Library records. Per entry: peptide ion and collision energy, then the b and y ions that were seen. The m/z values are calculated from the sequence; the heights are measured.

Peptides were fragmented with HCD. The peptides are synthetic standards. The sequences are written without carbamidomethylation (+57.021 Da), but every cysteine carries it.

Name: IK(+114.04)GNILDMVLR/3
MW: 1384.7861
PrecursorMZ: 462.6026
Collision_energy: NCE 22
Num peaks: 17
175.119 3 y(1)
259.660 3 y(4)++
288.203 7 y(2)
317.173 1 y(5)++
320.692 3 b(5)++
356.229 2 b(2)
373.715 5 y(6)++
377.235 5 b(6)++
387.271 13 y(3)
434.748 5 b(7)++
518.312 16 y(4)
527.294 12 b(4)
633.339 100 y(5)
640.378 85 b(5)
746.423 8 y(6)
753.462 5 b(6)
868.489 7 b(7)

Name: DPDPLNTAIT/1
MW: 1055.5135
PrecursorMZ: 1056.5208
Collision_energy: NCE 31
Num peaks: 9
213.087 77 b(2)
328.114 60 b(3)
425.167 53 b(4)
538.251 79 b(5)
652.294 58 b(6)
729.414 36 y(7)
753.341 49 b(7)
824.378 100 b(8)
937.463 51 b(9)

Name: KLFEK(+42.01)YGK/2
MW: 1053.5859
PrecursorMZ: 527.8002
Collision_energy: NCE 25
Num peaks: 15
147.113 6 y(1)
204.134 12 y(2)
242.186 15 b(2)
367.198 10 y(3)
389.255 5 b(3)
407.211 3 y(6)++
463.753 3 y(7)++
518.297 7 b(4)
537.303 17 y(4)
666.346 16 y(5)
688.403 6 b(5)
813.414 100 y(6)
851.466 11 b(6)
908.488 11 b(7)
926.498 86 y(7)

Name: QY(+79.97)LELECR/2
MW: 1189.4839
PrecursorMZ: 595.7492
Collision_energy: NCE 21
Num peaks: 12
175.119 11 y(1)
335.150 64 y(2)
372.096 26 b(2)
464.192 99 y(3)
485.180 12 b(3)
577.276 100 y(4)
614.222 12 b(4)
706.319 47 y(5)
727.306 8 b(5)
819.403 44 y(6)
856.349 12 b(6)
1062.433 6 y(7)

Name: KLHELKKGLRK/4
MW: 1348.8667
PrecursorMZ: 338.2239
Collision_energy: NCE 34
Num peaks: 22
147.113 3 y(1)
237.163 7 y(4)++
242.186 5 b(2)
281.536 2 y(7)+++
301.211 8 y(5)++
303.214 4 y(2)
365.258 10 y(6)++
370.237 25 y(9)+++
379.245 2 b(3)
401.928 1 b(10)+++
407.931 5 y(10)+++
416.298 6 y(3)
421.800 6 y(7)++
473.319 100 y(4)
486.322 7 y(8)++
508.288 3 b(4)
554.851 14 y(9)++
601.414 47 y(5)
611.393 2 y(10)++
729.509 10 y(6)
842.593 6 y(7)
971.636 3 y(8)

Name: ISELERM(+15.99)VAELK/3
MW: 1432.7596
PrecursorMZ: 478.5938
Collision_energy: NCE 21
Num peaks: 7
201.123 8 b(2)
260.197 4 y(2)
496.266 3 y(8)++
552.808 8 y(9)++
587.792 1 b(10)++
617.329 45 y(10)++
660.845 100 y(11)++

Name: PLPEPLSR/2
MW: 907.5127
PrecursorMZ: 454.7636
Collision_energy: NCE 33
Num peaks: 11
175.119 48 y(1)
211.144 16 b(2)
236.648 6 y(4)++
262.151 3 y(2)
349.695 15 y(6)++
406.237 2 y(7)++
437.239 2 b(4)
472.288 66 y(4)
601.330 7 y(5)
698.383 100 y(6)
811.467 4 y(7)

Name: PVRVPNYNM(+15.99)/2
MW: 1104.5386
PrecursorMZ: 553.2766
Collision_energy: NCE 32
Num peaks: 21
166.053 90 y(1)
197.128 9 b(2)
226.653 2 b(4)++
275.179 2 b(5)++
280.096 54 y(2)
332.200 23 b(6)++
353.230 56 b(3)
413.732 22 b(7)++
443.159 11 y(3)
452.298 60 b(4)
470.754 15 b(8)++
504.750 4 y(8)++
549.351 8 b(5)
557.202 2 y(4)
654.255 19 y(5)
663.394 100 b(6)
753.324 4 y(6)
826.457 61 b(7)
909.425 16 y(7)
940.500 63 b(8)
1008.493 7 y(8)

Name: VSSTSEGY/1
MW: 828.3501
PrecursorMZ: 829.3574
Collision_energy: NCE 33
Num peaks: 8
182.081 80 y(1)
187.108 100 b(2)
239.103 95 y(2)
274.140 32 b(3)
368.145 30 y(3)
455.177 53 y(4)
556.225 28 y(5)
730.289 12 y(7)